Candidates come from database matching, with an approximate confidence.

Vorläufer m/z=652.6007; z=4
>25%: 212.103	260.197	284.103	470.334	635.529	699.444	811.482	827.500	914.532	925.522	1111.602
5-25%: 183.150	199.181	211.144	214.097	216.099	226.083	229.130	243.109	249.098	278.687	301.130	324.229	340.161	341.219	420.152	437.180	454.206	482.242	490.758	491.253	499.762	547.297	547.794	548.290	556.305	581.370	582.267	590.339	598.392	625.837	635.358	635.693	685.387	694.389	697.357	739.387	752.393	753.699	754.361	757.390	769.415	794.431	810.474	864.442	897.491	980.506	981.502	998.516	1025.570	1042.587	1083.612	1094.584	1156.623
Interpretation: WNAQRIQTLPNQNQSQTQPLLK via the M+1 peak 0.85; or none of these 0.15
Calculated monoisotopic mass: 2605.3725 Da
Backbone bonds with an ion: 12 of 21
Protein match: Cell division cycle and apoptosis regulator protein 1 (CCAR1, Q8IX12)
Residues whose order the peaks leave open: W1-N2, A3-I6, Q7-T8, P10-Q12, P19-L20, L21-K22
Ion assignments: 183.150 internal LP-CO, 211.144 internal LP, 212.103 internal PN, 216.099 internal QS, 243.109 internal NQ, 260.197 y2+, 284.103 b2-NH3+, 301.130 b2+, 324.229 internal PLL, 340.161 internal PNQ, 341.219 y6-H2O++, 454.206 internal PNQN, 470.334 y4+, 490.758 b8-H2O++, 491.253 b8-NH3++, 499.762 b8++, 547.297 b9-H2O++, 547.794 b9-NH3++, 556.305 b9++, 581.370 y5-NH3+, 582.267 internal PNQNQ, 598.392 y5+, 699.444 y6+, 739.387 y13-H2O++, 769.415 b6+, 810.474 y7-NH3+, 811.482 y7-NH3+ M+1, 827.500 y7+, 914.532 y8+, 980.506 b8-H2O+, 981.502 b8-H2O+ M+1, 998.516 b8+, 1025.570 y9-NH3+, 1042.587 y9+, 1083.612 a9+, 1094.584 b9-NH3+, 1111.602 b9+, 1156.623 y10+

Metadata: Sample species: Homo sapiens. The peptides result from digestion with trypsin. Tandem mass spectra were obtained by HCD.